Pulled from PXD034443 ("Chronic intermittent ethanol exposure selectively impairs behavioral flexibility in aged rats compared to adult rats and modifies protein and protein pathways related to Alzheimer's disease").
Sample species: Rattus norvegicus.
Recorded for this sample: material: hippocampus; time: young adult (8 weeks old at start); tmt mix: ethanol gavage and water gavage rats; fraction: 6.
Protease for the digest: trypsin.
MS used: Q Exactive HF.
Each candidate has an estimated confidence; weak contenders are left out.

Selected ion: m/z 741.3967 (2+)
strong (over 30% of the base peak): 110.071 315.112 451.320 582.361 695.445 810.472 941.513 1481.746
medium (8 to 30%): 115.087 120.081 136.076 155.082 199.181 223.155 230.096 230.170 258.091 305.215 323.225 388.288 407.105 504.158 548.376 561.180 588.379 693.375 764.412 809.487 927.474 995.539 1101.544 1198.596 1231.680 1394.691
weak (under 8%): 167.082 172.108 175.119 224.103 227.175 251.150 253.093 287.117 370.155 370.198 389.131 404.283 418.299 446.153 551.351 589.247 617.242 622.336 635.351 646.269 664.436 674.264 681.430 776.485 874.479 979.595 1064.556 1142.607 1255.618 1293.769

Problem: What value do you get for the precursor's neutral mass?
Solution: Evaluating 2 × (m/z − 1.00728) gives 1480.779 Da.

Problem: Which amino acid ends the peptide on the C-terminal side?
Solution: Lysine, symbol K.

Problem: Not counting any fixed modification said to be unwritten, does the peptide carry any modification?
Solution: Yes: carbamidomethylation on C5 and a TMTpro tag on K10.

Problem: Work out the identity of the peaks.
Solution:
199.18 → a2
227.18 → b2
305.22 → tag ion
315.11 → internal-GPC(cam)
389.13 → internal-PC(cam)M
407.11 → internal-C(cam)MD
446.15 → internal-GPC(cam)M
451.32 → y1
504.16 → internal-PC(cam)MD
582.36 → y2
617.24 → internal-PC(cam)MDI
695.45 → y3
810.47 → y4
941.51 → y5
1101.54 → y6
1198.60 → y7
1255.62 → y8

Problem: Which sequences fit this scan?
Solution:
#1 LLGPC(cam)MDIMK(tmtpro) (confidence 99%)

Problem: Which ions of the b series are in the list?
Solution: b2.

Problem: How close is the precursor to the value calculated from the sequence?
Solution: The mass error is +0.8 ppm, as the calculated m/z is 741.3961.

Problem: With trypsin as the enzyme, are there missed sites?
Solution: There are none.

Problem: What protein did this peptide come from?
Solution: cAMP-dependent protein kinase type II-alpha regulatory subunit (Prkar2a, P12368), residues 367 to 376.